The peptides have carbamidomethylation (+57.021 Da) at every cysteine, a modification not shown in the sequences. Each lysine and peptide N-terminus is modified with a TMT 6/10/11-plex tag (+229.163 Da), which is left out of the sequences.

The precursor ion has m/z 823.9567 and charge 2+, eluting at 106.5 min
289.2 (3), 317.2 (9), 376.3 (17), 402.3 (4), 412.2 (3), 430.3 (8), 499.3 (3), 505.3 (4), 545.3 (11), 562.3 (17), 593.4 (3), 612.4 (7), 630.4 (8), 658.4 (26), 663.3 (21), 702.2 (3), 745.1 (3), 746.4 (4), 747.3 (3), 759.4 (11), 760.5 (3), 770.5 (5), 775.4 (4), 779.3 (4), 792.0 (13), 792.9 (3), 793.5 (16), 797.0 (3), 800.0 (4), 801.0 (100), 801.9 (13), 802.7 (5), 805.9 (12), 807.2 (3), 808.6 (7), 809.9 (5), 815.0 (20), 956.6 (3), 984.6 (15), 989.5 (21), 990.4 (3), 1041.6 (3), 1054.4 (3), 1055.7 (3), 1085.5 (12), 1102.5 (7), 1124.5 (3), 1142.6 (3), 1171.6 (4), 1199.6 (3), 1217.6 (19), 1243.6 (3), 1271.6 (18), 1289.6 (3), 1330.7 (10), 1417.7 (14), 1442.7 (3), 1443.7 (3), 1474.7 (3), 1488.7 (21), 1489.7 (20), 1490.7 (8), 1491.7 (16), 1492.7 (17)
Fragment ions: 376.3 is y(1), 505.3 is y(2), 562.3 is y(3), 663.3 is y(4), 989.5 is y(6), 1102.5 is y(7), 1217.6 is y(8), 1330.7 is y(9), 317.2 is b(1), 430.3 is b(2), 545.3 is b(3), 658.4 is b(4), 984.6 is b(6), 1085.5 is b(7), 1142.6 is b(8), 1271.6 is b(9), 1199.6 is y(8)-H2O, 412.2 is b(2)-H2O, 1124.5 is b(8)-H2O, 289.2 is a(1), 402.3 is a(2), 630.4 is a(4), 956.6 is a(6), 815.0 is precursor-H2O^2+, 990.4 is y(6) M+1
Proposed sequence: SIS[Formyl]LYYTGEK - very likely, 85%
Modifications: formylation on S3
Molecular formula: C70[13C]8H121N13[15N]2O23
Monoisotopic mass: 1645.8969 Da
Mass error: +1.2 ppm
Matched intensity: 43%
Bonds covered: 8 of 9
Observed mass: 1645.899 Da
Residues the ladder does not order: none

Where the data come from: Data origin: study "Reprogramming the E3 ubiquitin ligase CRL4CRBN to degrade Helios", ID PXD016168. The sample derives from Homo sapiens. Sample details: run type: fraction series; strain: Jurkat; material: cells; health: T-cell acute lymphoblastic leukemia cell line; time: 4 hours; tmt channels: vehicle (DMSO) x3, ALV1 1 µM, ALV2 1 µM; fraction: 2. Proteins were digested with trypsin. Instrument and fragmentation method: Orbitrap Fusion Lumos, CID. Fragment masses are of low resolution, good to about 0.5 m/z.